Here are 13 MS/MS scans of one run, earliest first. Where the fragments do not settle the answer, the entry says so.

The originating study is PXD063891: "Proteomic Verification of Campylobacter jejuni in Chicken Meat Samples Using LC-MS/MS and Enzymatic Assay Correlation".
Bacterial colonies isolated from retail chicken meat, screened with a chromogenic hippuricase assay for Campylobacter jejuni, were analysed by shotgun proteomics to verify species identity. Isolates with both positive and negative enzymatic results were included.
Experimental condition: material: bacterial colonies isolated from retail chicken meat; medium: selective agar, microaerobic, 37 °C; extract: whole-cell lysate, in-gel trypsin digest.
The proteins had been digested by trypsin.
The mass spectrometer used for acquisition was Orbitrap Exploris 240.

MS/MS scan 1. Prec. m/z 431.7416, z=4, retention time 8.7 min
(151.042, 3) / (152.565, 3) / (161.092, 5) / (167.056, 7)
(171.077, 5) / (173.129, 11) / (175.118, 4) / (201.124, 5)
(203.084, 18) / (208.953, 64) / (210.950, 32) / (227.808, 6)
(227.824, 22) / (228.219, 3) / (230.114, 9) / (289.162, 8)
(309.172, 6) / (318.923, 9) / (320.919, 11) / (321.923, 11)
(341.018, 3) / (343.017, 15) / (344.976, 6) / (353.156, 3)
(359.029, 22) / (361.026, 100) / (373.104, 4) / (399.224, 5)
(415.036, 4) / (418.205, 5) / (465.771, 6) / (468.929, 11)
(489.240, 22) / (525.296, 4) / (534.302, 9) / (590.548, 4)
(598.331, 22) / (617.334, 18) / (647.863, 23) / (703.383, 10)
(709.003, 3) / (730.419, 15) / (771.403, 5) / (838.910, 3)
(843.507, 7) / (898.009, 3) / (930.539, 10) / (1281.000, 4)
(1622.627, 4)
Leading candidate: LSTQVGAHSLLKAEGGR
Assignment confidence: almost certain, 99%
PTMs: none; Calculated monoisotopic mass: 1722.9377 Da
Labelled peaks: 173.129 (a2), 175.118 (y1), 201.124 (b2), 289.162 (y3), 309.172 (y6²⁺), 353.156 (internal GAHS), 399.224 (y12³⁺), 418.205 (y4), 465.771 (y9²⁺), 489.240 (y5), 525.296 (y10-H2O²⁺), 534.302 (y10²⁺), 598.331 (y12²⁺), 617.334 (y6), 647.863 (y13²⁺), 703.383 (y14-NH3²⁺), 730.419 (y7), 843.507 (y8), 930.539 (y9)

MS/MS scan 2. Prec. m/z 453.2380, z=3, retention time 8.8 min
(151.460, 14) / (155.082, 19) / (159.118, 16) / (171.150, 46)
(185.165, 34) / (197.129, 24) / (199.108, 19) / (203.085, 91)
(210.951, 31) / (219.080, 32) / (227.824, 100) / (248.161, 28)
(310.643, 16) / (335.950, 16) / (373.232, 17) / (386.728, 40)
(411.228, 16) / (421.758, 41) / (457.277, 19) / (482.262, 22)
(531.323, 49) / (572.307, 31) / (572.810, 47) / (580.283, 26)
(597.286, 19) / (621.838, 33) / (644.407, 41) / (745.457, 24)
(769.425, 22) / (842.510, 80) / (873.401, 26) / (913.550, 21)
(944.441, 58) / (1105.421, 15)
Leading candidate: VVSKAEFDAYTK
Assignment confidence: almost certain, 99%
PTMs: none; Calculated monoisotopic mass: 1356.6925 Da
Labelled peaks: 171.150 (a2), 248.161 (y2), 411.228 (y3), 482.262 (y4), 580.283 (y10²⁺), 597.286 (y5), 873.401 (y7), 944.441 (y8)

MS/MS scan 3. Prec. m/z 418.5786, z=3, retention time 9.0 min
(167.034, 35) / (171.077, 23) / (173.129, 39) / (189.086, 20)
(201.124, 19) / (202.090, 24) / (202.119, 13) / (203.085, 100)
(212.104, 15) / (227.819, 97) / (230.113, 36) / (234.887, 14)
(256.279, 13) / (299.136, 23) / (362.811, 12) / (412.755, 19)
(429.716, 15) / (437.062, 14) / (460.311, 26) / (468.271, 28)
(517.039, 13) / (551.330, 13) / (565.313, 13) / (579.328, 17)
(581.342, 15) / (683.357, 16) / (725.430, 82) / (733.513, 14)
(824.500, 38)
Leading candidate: LSTQVGAHSLLK
Assignment confidence: highly likely, 90%
PTMs: none; Calculated monoisotopic mass: 1252.7139 Da
Labelled peaks: 173.129 (a2), 201.124 (b2), 412.755 (y8²⁺), 460.311 (y4), 468.271 (y9-NH3²⁺), 725.430 (y7), 824.500 (y8)

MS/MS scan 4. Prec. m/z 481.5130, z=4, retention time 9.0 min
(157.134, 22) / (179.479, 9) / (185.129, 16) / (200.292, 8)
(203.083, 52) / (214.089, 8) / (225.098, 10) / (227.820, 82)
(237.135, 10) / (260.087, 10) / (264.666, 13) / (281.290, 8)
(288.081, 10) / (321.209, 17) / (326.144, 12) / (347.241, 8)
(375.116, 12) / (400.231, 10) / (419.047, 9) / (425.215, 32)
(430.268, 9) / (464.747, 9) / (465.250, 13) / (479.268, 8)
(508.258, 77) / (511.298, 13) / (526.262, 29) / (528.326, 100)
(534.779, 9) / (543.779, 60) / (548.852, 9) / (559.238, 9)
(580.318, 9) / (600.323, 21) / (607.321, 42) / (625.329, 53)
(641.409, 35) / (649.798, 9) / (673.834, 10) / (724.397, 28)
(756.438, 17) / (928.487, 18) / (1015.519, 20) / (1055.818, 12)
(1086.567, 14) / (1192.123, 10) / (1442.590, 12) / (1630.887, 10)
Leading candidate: TSHVTVVLASGDDLPQRK
Assignment confidence: almost certain, 99%
PTMs: none; Calculated monoisotopic mass: 1922.0221 Da
Labelled peaks: 157.134 (internal LA-CO), 185.129 (internal LA), 225.098 (internal SH), 237.135 (internal HV), 260.087 (internal SGD), 264.666 (y4²⁺), 288.081 (internal GDD), 321.209 (y5²⁺), 326.144 (b3), 375.116 (internal SGDD), 400.231 (y15⁴⁺), 425.215 (b4), 464.747 (y8²⁺), 508.258 (y9²⁺), 511.298 (y4-NH3), 526.262 (b5), 528.326 (y4), 534.779 (y10-H2O²⁺), 543.779 (y10²⁺), 600.323 (y11²⁺), 607.321 (b6-H2O), 625.329 (b6), 641.409 (y5), 724.397 (b7), 756.438 (y6), 928.487 (y8), 1015.519 (y9), 1086.567 (y10)

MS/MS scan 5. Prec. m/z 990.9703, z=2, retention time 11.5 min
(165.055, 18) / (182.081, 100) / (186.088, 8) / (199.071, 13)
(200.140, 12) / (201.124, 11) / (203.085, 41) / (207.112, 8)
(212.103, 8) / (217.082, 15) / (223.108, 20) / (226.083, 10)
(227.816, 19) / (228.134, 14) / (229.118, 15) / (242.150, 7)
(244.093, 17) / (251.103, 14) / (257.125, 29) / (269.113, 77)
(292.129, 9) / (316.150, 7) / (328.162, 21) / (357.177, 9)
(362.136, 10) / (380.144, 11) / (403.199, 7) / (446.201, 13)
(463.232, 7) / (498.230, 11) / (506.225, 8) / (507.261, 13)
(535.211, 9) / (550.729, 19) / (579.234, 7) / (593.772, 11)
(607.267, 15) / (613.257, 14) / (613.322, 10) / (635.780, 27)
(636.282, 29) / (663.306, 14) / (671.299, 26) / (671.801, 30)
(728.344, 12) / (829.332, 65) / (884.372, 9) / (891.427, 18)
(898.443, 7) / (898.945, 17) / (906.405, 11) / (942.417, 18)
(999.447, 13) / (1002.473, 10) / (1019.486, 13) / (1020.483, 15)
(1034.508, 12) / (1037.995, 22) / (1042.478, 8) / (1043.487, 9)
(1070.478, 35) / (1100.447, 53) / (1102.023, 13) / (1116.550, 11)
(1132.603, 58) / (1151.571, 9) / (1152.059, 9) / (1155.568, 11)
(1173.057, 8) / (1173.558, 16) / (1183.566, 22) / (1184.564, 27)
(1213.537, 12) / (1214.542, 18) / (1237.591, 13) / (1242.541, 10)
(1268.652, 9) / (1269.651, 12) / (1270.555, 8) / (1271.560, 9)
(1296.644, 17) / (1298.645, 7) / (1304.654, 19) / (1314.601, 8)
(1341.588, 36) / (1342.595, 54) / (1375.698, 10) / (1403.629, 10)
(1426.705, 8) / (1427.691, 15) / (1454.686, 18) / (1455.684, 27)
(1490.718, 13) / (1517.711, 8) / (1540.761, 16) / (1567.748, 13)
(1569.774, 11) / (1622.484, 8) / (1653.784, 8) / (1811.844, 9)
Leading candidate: AANAYDAGDPNTSLLSAMAK
Assignment confidence: highly likely, 90%
PTMs: none; Calculated monoisotopic mass: 1979.9259 Da
Labelled peaks: 200.140 (y2-H2O), 201.124 (y2-NH3), 257.125 (b3), 328.162 (b4), 403.199 (y4-NH3), 507.261 (y5), 1132.603 (y11), 1304.654 (y13), 1375.698 (y14), 1490.718 (y15), 1653.784 (y16)

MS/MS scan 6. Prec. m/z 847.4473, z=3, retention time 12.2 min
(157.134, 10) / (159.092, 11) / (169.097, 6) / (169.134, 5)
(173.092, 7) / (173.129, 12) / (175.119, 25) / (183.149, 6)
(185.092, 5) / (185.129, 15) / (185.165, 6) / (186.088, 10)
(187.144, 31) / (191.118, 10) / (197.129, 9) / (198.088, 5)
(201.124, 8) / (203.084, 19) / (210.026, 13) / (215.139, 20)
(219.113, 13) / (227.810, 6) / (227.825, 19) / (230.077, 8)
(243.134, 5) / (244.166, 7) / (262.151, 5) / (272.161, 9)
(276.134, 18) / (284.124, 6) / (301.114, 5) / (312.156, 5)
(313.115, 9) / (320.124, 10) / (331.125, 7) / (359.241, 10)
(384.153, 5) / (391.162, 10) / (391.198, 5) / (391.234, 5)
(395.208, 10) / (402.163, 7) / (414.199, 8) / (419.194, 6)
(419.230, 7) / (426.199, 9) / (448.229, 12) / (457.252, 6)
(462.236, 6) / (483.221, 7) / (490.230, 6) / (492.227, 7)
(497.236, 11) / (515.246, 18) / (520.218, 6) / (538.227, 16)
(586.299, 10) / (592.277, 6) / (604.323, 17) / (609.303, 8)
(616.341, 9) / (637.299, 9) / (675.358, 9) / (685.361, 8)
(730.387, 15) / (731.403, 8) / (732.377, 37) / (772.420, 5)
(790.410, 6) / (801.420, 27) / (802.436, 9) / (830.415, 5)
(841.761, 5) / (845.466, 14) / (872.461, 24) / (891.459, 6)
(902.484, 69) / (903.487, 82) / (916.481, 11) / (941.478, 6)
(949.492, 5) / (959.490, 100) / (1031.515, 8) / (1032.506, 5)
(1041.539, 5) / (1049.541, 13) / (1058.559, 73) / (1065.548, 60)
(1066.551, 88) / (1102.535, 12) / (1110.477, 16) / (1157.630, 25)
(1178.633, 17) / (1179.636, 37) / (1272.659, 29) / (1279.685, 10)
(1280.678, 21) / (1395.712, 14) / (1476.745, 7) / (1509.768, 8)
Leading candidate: TAVFIPADQAPTLLADGSGAVETAPK
Assignment confidence: more likely than not, 70%
Close rivals: VTAM[+15.9949]PLTPLTDGAEAVDRARAAAAR [less likely, 5%]
More than one sequence is compatible with the scan.
Labelled peaks (best match): 173.092 (b2), 244.166 (y2), 272.161 (b3), 391.234 (a4), 419.230 (b4), 772.420 (y8), 916.481 (y10), 1102.535 (y12), 1509.768 (y16-NH3)

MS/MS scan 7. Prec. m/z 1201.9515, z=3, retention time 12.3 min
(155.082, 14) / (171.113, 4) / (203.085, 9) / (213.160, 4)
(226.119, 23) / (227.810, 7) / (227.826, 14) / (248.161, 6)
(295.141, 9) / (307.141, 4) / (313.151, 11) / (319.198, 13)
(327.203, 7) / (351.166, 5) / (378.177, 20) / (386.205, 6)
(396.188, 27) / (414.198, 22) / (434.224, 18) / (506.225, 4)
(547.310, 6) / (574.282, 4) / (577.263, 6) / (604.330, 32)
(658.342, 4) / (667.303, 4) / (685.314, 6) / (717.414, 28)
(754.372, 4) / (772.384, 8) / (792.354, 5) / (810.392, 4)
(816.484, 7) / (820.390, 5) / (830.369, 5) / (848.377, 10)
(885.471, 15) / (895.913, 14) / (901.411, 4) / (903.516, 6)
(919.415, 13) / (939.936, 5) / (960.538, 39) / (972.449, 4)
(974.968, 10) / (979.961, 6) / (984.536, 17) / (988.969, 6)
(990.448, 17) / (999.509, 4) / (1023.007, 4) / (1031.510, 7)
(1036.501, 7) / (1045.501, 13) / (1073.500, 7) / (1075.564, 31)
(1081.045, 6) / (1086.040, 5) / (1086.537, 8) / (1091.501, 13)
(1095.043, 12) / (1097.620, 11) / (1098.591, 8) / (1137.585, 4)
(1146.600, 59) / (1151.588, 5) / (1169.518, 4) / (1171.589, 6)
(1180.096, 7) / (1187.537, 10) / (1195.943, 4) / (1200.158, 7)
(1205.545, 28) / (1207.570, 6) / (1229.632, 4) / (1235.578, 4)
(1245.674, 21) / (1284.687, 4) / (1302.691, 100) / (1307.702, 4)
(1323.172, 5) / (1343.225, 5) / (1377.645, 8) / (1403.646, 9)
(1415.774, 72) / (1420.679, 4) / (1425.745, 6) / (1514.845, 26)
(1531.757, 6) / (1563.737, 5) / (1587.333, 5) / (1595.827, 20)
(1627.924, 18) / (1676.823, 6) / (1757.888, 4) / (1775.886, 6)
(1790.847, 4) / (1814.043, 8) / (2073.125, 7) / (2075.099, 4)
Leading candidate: PGASTPSSYAATNPTKSGDSVLVLGVADGSVLGLDATK
Assignment confidence: almost certain, 99%
PTMs: none; Calculated monoisotopic mass: 3602.8316 Da
Labelled peaks: 155.082 (b2), 171.113 (internal LG), 213.160 (internal VL), 226.119 (b3), 248.161 (y2), 295.141 (b4-H2O), 313.151 (b4), 319.198 (y3), 327.203 (internal PTK), 386.205 (a5), 396.188 (b5-H2O), 414.198 (b5), 434.224 (y4), 506.225 (internal PSSYA), 547.310 (y5), 577.263 (internal PSSYAA), 604.330 (y6), 667.303 (b8-H2O), 685.314 (b8), 717.414 (y7), 816.484 (y8), 830.369 (b9-H2O), 848.377 (b9), 895.913 (b19²⁺), 901.411 (b10-H2O), 903.516 (y9), 919.415 (b10), 960.538 (y10), 972.449 (b11-H2O), 979.961 (b21-H2O²⁺), 984.536 (y21-H2O²⁺), 988.969 (b21²⁺), 990.448 (b11), 1036.501 (b22-H2O²⁺), 1045.501 (b22²⁺), 1073.500 (b12-H2O), 1075.564 (y11), 1086.040 (b23-H2O²⁺), 1086.537 (b23-NH3²⁺), 1091.501 (b12), 1095.043 (b23²⁺), 1146.600 (y12), 1151.588 (b24²⁺), 1171.589 (b25-NH3²⁺), 1180.096 (b25²⁺), 1187.537 (b13-H2O), 1195.943 (precursor-H2O³⁺), 1200.158 (y25²⁺), 1205.545 (b13), 1229.632 (b26²⁺), 1245.674 (y13), 1284.687 (y14-H2O), 1302.691 (y14), 1307.702 (y27²⁺), 1343.225 (y28²⁺), 1403.646 (b15), 1415.774 (y15), 1514.845 (y16), 1595.827 (y33²⁺), 1627.924 (y17), 1814.043 (y19), 2073.125 (y22)

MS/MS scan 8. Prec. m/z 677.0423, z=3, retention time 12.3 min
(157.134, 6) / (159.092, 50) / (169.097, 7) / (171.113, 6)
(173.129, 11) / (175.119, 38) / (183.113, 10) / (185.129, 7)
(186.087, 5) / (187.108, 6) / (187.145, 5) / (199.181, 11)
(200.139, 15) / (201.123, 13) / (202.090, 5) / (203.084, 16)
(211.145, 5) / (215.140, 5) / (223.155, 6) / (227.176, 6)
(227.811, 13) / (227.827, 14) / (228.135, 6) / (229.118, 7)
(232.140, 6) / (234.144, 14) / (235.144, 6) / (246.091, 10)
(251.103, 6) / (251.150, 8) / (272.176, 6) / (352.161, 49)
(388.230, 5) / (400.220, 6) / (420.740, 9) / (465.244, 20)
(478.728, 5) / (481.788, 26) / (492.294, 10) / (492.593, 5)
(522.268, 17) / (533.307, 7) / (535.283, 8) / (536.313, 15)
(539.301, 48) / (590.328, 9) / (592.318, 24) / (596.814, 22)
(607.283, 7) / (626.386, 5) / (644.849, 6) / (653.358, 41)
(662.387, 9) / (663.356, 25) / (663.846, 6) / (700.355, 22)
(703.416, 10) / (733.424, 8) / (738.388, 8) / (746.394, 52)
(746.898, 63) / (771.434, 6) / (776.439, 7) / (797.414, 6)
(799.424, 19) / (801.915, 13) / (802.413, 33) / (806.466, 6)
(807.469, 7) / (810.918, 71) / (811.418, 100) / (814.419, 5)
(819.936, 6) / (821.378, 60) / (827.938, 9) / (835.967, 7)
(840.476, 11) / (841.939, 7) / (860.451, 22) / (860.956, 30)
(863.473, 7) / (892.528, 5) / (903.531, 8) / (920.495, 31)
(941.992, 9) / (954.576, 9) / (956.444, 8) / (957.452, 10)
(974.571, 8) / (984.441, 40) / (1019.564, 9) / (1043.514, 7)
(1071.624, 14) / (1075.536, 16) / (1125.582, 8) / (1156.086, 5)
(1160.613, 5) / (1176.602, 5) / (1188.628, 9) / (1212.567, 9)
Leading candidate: LIASAAVAGGAGAVGSLAGFGVGR
Assignment confidence: highly likely, 90%
PTMs: none; Calculated monoisotopic mass: 2028.1116 Da
Labelled peaks: 175.119 (y1), 199.181 (a2), 227.176 (b2), 232.140 (y2), 388.230 (y4), 592.318 (y6), 626.386 (b7), 663.356 (y7), 776.439 (y8), 863.473 (y9), 920.495 (y10), 1019.564 (y11)

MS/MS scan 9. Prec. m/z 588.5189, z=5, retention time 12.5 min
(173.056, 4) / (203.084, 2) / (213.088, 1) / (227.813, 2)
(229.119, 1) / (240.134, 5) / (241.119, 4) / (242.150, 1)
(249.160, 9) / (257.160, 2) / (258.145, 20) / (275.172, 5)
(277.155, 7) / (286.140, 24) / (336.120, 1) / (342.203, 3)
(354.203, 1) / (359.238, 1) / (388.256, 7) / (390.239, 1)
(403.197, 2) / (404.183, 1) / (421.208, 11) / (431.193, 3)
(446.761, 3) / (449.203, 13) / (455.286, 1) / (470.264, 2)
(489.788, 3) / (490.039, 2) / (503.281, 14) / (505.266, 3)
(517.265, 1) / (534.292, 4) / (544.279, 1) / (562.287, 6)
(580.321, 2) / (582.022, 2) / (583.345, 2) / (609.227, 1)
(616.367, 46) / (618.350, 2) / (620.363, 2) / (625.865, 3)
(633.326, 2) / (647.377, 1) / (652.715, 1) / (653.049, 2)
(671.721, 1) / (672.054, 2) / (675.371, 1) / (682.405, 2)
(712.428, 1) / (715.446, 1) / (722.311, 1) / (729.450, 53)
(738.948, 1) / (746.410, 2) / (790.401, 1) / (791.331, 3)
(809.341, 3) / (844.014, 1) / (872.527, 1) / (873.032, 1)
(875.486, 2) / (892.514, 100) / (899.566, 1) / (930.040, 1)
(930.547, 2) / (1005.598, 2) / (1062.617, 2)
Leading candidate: ESDAHSLSVGPDGPLLLHDVALVEKIAR
Assignment confidence: about even, 45%
Close rivals: ESDAHSLSVGPDGPLLLHDVALVEKLAR [about even, 45%]
The sequence fits with Ile and with Leu.
Labelled peaks (best match): 359.238 (y3), 582.022 (y16³⁺), 609.227 (b6-H2O), 620.363 (y17³⁺), 625.865 (y11²⁺), 652.715 (y18³⁺), 653.049 (y18³⁺ M+1), 671.721 (y19³⁺), 672.054 (y19³⁺ M+1), 682.405 (y12²⁺), 715.446 (y6), 722.311 (b7-H2O), 738.948 (y13²⁺), 809.341 (b8-H2O), 844.014 (y15²⁺), 872.527 (y16²⁺), 873.032 (y16²⁺ M+1), 899.566 (y8), 930.040 (y17²⁺), 930.547 (y17²⁺ M+1)

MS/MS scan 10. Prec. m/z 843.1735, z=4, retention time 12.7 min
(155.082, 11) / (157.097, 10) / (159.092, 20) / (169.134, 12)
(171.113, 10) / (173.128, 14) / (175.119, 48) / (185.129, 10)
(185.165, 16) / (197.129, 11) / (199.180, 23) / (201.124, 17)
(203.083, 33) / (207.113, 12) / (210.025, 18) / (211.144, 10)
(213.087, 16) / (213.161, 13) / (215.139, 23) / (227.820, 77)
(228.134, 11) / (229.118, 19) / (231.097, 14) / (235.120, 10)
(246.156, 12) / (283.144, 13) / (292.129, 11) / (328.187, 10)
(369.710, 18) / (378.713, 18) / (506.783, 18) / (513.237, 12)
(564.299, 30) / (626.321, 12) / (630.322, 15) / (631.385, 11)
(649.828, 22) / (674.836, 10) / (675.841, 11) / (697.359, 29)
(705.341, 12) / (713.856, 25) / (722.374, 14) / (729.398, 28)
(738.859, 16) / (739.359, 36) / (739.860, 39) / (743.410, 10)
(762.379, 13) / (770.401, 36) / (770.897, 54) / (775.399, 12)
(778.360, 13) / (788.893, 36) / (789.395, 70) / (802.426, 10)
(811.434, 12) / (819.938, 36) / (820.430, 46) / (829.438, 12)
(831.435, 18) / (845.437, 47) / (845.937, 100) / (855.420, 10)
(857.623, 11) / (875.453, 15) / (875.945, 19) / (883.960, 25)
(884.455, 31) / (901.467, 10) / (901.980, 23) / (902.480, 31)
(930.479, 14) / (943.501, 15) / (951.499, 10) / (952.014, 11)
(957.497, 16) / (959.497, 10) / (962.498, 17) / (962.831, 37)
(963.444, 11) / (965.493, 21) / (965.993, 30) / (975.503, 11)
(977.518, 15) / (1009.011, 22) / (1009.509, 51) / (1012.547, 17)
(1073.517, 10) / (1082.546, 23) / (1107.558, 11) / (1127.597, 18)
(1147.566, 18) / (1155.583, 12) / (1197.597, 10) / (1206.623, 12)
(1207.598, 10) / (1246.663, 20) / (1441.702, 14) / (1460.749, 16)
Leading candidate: LKNESGLSFTEFSYQVLQGNDYLELYRR
Assignment confidence: highly likely, 90%
PTMs: none; Calculated monoisotopic mass: 3368.6677 Da
Labelled peaks: 175.119 (y1), 506.783 (y7²⁺), 564.299 (y8²⁺), 649.828 (y10²⁺), 705.341 (y11-NH3²⁺), 713.856 (y11²⁺), 770.401 (y12²⁺), 770.897 (y12²⁺ M+1), 811.434 (b8-H2O), 819.938 (y13²⁺), 829.438 (b8), 875.453 (y14-NH3²⁺), 883.960 (y14²⁺), 884.455 (y14²⁺ M+1), 959.497 (b9-NH3), 965.493 (y15²⁺), 965.993 (y15²⁺ M+1), 1009.011 (y16²⁺), 1009.509 (y16²⁺ M+1), 1012.547 (y7), 1082.546 (y17²⁺), 1127.597 (y8), 1197.597 (y19²⁺)

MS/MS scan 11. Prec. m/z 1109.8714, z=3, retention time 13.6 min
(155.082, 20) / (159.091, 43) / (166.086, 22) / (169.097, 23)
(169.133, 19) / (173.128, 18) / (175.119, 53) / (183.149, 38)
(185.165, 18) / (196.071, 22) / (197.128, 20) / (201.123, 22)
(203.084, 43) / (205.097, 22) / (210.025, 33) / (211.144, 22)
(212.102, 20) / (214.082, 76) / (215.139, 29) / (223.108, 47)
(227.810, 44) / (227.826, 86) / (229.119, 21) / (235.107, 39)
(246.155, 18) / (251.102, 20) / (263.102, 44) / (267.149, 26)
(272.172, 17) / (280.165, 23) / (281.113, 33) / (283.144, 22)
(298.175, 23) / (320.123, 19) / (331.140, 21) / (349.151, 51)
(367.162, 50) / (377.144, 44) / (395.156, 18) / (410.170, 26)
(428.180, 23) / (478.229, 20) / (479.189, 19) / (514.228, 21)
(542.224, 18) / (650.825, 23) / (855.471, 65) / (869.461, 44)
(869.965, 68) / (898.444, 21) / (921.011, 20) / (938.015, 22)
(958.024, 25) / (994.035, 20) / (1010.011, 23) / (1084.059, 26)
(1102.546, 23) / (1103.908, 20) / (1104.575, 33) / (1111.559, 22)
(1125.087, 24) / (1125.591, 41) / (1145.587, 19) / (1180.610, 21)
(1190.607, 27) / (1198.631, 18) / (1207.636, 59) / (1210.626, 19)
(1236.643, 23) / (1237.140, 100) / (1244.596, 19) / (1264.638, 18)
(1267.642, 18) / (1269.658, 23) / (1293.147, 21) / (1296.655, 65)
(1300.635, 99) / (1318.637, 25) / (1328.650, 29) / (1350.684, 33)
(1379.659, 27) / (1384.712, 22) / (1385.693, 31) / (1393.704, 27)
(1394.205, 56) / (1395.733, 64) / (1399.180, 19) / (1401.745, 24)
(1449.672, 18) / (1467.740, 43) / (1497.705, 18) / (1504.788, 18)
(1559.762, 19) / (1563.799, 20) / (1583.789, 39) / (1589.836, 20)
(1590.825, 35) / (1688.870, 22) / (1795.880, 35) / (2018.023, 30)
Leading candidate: GSSYFSNGNPLSVSGSVKIEGDKLTVEFFDF
Assignment confidence: highly likely, 90%
PTMs: none; Calculated monoisotopic mass: 3326.5983 Da
Labelled peaks: 166.086 (y1), 214.082 (b3-H2O), 263.102 (y2-H2O), 280.165 (internal PLS-H2O), 281.113 (y2), 298.175 (internal PLS), 331.140 (internal FSN-H2O), 349.151 (internal FSN), 367.162 (a4), 377.144 (b4-H2O), 395.156 (b4), 410.170 (y3-H2O), 428.180 (y3), 514.228 (a5), 542.224 (b5), 1102.546 (y20²⁺), 1145.587 (y9), 1198.631 (y22-H2O²⁺), 1207.636 (y22²⁺), 1264.638 (y23²⁺), 1293.147 (y24²⁺), 1393.704 (y26²⁺), 1394.205 (y26²⁺ M+1), 1559.762 (y13), 2018.023 (y18)

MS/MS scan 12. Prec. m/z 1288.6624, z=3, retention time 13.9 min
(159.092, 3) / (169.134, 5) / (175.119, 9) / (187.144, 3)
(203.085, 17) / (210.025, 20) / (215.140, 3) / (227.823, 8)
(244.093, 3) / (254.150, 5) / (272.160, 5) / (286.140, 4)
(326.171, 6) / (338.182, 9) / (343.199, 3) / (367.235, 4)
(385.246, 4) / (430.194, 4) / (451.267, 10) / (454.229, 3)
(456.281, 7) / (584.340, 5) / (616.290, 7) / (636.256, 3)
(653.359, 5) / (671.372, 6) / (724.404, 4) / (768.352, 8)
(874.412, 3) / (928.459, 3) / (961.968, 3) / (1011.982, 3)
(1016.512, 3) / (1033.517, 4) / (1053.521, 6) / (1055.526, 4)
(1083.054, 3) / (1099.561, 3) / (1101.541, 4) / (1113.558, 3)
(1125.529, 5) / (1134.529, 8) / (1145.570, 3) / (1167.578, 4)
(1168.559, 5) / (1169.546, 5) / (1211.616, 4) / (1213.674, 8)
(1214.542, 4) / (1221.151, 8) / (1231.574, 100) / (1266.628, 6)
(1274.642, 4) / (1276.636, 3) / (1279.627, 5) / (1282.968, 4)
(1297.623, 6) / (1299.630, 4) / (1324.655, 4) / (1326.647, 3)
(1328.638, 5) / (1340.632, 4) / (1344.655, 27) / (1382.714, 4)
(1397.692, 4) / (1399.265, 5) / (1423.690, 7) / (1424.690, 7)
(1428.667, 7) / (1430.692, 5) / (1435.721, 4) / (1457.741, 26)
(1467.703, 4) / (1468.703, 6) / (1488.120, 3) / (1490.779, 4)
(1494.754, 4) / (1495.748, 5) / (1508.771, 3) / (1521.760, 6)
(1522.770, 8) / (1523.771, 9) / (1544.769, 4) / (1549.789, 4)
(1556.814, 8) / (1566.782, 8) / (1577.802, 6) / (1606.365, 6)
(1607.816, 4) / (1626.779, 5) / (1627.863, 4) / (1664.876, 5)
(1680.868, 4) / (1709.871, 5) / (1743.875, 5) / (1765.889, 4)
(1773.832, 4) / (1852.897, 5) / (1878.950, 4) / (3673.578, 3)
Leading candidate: AVTLAGASAVNLWHADSTLSGVDAVILPGGFSYGDYLR
Assignment confidence: highly likely, 90%
PTMs: none; Calculated monoisotopic mass: 3862.9530 Da
Labelled peaks: 159.092 (imm(W)), 175.119 (y1), 187.144 (internal TL-CO), 215.140 (internal TL), 254.150 (b3-H2O), 272.160 (b3), 286.140 (internal VDA), 343.199 (internal TLAG), 367.235 (b4-H2O), 385.246 (b4), 451.267 (y3), 456.281 (b5), 584.340 (b7), 616.290 (y11²⁺), 653.359 (b8-H2O), 671.372 (b8), 724.404 (b9-H2O), 1134.529 (y10), 1145.570 (b24-H2O²⁺), 1214.542 (y11-NH3), 1231.574 (y11), 1326.647 (y12-H2O), 1344.655 (y12), 1457.741 (y13), 1556.814 (y14), 1577.802 (b16), 1627.863 (y15), 1765.889 (b18)

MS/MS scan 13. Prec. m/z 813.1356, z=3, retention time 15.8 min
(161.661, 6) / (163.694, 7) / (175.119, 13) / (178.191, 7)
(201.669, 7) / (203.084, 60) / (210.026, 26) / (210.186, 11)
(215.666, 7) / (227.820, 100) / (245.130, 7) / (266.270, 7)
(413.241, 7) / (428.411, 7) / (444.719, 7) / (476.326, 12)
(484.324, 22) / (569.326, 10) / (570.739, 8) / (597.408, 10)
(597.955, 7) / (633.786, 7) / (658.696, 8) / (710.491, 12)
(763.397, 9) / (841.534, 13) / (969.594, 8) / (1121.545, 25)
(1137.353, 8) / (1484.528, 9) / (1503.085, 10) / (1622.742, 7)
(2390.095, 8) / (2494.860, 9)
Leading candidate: VALEVGVPADVGTFLQMLLPLVR
Assignment confidence: highly likely, 90%
PTMs: none; Calculated monoisotopic mass: 2436.3814 Da
Labelled peaks: 175.119 (y1), 413.241 (b4), 484.324 (y4), 569.326 (b6), 597.408 (y5), 710.491 (y6), 841.534 (y7), 969.594 (y8)